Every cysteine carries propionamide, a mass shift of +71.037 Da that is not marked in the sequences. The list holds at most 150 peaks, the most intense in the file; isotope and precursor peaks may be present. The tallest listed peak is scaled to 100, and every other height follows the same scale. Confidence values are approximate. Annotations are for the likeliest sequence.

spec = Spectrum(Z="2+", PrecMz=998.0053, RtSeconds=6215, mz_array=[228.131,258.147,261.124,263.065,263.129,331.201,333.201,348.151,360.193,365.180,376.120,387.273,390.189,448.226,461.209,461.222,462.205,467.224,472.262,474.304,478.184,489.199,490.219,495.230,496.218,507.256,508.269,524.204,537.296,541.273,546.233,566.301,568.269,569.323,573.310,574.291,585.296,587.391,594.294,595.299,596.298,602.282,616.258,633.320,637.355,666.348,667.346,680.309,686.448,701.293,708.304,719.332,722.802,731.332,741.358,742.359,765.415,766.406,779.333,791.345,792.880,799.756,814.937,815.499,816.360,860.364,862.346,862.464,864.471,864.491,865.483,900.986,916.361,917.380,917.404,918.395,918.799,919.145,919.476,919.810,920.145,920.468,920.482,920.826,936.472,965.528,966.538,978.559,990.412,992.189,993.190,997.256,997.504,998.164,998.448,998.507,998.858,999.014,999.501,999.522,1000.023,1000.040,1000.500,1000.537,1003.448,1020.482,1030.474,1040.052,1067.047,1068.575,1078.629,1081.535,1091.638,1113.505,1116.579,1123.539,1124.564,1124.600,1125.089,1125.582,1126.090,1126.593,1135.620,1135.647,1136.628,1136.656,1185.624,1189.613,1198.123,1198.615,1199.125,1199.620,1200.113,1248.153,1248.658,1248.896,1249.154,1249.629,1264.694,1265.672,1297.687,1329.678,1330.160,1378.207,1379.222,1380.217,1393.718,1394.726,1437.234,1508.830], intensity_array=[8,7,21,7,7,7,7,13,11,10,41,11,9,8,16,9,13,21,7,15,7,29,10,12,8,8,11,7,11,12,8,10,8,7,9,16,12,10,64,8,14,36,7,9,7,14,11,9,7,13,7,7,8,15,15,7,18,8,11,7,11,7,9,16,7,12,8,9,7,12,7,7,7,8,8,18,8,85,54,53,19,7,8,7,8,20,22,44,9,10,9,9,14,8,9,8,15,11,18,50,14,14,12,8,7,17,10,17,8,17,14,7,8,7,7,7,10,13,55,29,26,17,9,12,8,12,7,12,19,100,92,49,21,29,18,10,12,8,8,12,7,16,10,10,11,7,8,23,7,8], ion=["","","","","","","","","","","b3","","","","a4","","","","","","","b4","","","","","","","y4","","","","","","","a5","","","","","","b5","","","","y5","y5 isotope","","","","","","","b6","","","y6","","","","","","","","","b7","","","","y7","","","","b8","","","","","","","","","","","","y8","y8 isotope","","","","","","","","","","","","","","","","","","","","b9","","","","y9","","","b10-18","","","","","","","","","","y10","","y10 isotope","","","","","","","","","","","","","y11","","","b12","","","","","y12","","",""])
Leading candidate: [Formyl]-MTDLLEEGITVVENIYK (fairly confident, 90%)
Chemical formula: C88H143N19O31S
Calculated monoisotopic mass: 1993.9918 Da
Precursor error: +2.1 ppm
Matched intensity: 16%
Organism: Homo sapiens
Measured neutral mass: 1993.996 Da
Residues the ladder does not order: M1-D3, N14-K17

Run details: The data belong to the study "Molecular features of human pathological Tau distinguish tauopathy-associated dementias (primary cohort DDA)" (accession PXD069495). The origin of the sample is Homo sapiens. Sample conditions: material: cerebral cortex; clinical group: chronic traumatic encephalopathy; extract: sarkosyl-insoluble fraction. Digest: trypsin. Measurements were performed with timsTOF Pro as the instrument.